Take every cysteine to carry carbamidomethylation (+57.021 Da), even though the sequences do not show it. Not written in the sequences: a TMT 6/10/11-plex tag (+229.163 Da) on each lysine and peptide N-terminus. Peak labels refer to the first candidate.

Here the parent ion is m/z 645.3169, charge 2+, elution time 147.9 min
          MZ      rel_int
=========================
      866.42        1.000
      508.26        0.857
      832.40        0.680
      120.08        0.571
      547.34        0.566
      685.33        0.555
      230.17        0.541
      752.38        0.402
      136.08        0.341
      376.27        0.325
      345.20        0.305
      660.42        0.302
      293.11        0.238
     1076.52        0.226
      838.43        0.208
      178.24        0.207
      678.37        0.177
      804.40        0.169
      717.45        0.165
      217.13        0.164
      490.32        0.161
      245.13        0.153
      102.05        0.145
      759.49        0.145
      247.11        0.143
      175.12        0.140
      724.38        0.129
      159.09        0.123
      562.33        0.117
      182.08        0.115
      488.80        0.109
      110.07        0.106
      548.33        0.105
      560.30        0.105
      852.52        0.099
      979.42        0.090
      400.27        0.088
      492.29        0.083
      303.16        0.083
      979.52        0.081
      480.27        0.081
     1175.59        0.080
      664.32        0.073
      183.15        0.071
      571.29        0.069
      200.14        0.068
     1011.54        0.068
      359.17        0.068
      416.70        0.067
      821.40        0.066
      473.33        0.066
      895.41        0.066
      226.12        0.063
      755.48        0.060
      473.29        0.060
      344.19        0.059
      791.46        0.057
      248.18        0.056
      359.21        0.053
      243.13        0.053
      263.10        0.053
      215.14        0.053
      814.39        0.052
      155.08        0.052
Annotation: 182.08 is y1+ | 345.20 is b1+ | 508.26 is b2+ | 752.38 is b4+ | 866.42 is b5+ | 293.11 is y2-H2O+ | 480.27 is a2+ | 724.38 is a4+ | 838.43 is a5+ | 359.17 is int(PFN) | 102.05 is E immonium | 120.08 is F immonium | 136.08 is Y immonium | 230.17 is whole tag
Possible sequences:
* DYPFNIEY (0.98)
Elemental formula: C59[13C]4H85N10[15N]O18
Calculated monoisotopic mass: 1288.6179 Da
Explained intensity: 42%
Bonds covered: 5 of 7
Protein: NADP-dependent oxidoreductase domain-containing protein (A0ABI7XRY6)
Residues: 609-616
Species: Felis catus
Observed mass: 1288.619 Da
Residues the ladder does not order: P3-F4, I6-E7
Likely interfering peptide: DPENFPFVVLGNK [z=3] - 376.27 is y1+ | 490.32 is y2+ | 547.34 is y3+ | 571.29 is b3+ | 660.42 is y4+ | 685.33 is b4+ | 759.49 is y5+ | 832.40 is b5+ | 1076.52 is b7+ | 1175.59 is b8+

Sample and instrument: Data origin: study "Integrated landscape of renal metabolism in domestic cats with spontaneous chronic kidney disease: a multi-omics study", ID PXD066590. The sample was prepared from Felis catus. Experimental condition: material: kidney cortex. Proteins were cut into peptides with trypsin. MS/MS acquired on Orbitrap Fusion Lumos.